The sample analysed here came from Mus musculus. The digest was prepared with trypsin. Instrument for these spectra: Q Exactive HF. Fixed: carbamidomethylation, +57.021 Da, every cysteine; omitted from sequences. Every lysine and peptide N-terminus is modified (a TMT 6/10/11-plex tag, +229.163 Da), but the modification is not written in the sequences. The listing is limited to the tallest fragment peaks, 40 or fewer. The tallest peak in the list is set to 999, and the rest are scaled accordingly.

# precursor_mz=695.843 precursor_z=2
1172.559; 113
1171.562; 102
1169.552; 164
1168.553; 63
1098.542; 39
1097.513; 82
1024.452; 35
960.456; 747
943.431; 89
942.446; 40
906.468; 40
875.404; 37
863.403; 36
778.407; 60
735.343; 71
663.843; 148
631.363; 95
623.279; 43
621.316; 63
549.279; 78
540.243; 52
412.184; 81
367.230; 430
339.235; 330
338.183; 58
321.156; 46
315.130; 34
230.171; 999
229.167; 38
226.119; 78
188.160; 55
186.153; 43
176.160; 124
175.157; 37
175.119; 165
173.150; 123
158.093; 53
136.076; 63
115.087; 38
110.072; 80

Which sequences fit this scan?
HPQGEQM[+15.9949]YR (confidence 0.99)

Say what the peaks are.
175.119 y1
338.183 y2
1024.452 y8
367.230 b1
778.407 b5
906.468 b6
158.093 y1-17
321.156 y2-17
549.279 y4-64
735.343 y6-64
863.403 y7-64
960.456 y8-64
339.235 a1
663.843 parent-64^2
315.130 internal-QGE
412.184 internal-PQGE
540.243 internal-PQGEQ
110.072 immonium H
136.076 immonium Y
230.171 cleaved tag

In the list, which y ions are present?
y1, y2 and y8.

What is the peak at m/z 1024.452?
The ion observed at m/z 1024.452 is y8. It represents the last 8 residues (PQGEQMYR), charge 1+.

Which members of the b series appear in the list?
b1, b5 and b6.

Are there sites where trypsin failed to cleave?
No missed sites.